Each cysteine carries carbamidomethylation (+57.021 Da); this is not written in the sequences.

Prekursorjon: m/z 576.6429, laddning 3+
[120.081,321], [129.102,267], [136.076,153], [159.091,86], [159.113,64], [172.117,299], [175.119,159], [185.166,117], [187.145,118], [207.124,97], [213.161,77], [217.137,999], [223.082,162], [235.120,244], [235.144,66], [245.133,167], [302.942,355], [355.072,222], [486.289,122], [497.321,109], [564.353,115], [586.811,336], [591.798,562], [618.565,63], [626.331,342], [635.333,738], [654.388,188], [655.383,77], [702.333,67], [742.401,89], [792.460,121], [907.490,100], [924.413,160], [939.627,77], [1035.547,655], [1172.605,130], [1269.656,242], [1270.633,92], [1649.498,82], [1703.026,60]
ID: MLTLPHGADEVYILR - 99%
PTMs: none
Calculated mass: 1726.9076 Da
Share of listed intensity explained: 55%
Bond coverage: 8 of 14
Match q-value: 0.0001
Source protein: Zinc finger protein 644 (ZNF644, Q9H582)
Protein's organism: Homo sapiens
Order not fixed by the main ion series: M1-L2, T3-L4, G7-A8, E10-V11, Y12-L14
Peak annotations: [(175.119, "y1"), (564.353, "y4"), (792.460, "y6"), (907.490, "y7"), (1035.547, "y9"), (1172.605, "y10"), (586.811, "y10++"), (1269.656, "y11"), (635.333, "y11++"), (742.401, "y13++"), (245.133, "b2"), (626.331, "y11-H2O++"), (217.137, "a2"), (207.124, "internal PH-CO"), (235.120, "internal PH"), (136.076, "immonium Y")]

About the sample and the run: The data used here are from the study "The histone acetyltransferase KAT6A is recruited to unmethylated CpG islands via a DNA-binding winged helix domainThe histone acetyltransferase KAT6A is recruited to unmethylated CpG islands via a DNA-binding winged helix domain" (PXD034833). The sample material stems from Homo sapiens. Affinity purification–mass spectrometry to identify interaction partners of the histone acetyltransferase KAT6A. FLAG-HA-tagged wild-type KAT6A, a winged helix WH1 KQ-AA DNA-binding mutant and a FLAG-HA-GFP control were stably expressed in HEK293 cells and immunoprecipitated, in biological triplicates. Experimental condition: strain: HEK293; material: cells; extract: FLAG immunoprecipitation. enzyme=trypsin. Fragment spectra were generated by HCD and measured on Q Exactive HF.